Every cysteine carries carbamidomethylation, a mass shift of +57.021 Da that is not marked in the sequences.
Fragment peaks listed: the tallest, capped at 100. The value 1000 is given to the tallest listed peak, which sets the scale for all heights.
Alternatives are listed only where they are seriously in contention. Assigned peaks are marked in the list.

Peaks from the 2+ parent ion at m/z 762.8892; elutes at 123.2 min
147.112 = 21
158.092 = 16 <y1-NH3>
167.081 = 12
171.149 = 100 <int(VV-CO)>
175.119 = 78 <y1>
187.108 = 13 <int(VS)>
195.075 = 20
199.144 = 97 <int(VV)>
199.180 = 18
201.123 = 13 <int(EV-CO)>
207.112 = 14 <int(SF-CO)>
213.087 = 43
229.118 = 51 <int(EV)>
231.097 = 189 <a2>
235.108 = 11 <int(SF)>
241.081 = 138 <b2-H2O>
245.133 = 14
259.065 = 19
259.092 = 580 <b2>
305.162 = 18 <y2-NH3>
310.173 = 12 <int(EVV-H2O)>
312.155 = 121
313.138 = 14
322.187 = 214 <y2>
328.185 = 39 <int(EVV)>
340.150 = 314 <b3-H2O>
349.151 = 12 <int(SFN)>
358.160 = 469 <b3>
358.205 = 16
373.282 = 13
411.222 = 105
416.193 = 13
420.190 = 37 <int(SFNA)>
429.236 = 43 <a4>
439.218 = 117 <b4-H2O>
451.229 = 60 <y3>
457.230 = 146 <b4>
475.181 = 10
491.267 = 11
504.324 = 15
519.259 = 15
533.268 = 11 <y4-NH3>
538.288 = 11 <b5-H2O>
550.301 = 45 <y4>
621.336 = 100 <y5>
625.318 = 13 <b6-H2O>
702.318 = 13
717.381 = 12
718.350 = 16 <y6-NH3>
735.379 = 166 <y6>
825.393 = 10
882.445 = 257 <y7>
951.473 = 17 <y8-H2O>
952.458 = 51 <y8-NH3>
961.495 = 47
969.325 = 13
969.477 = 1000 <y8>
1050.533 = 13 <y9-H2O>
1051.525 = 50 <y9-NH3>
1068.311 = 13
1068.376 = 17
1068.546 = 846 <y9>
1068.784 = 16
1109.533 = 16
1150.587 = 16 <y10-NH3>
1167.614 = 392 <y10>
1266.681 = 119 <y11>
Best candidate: EEVVVSFNAVEFR
Confidence: 99%
Precursor error: +1.2 ppm; Matched intensity: 90%; Observed mass: 1523.764 Da

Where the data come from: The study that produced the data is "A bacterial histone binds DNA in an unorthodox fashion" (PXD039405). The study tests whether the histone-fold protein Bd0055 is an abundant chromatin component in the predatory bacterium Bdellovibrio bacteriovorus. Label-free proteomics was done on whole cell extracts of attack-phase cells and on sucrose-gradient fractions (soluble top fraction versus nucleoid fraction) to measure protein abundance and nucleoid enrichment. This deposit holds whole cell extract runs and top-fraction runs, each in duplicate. Experimental condition: organism: Bdellovibrio bacteriovorus; material: cells; extract: whole cell extract; method: Q Exactive, HCD, 120 min gradient. Proteins were digested with trypsin. For these spectra the fragmentation method was HCD.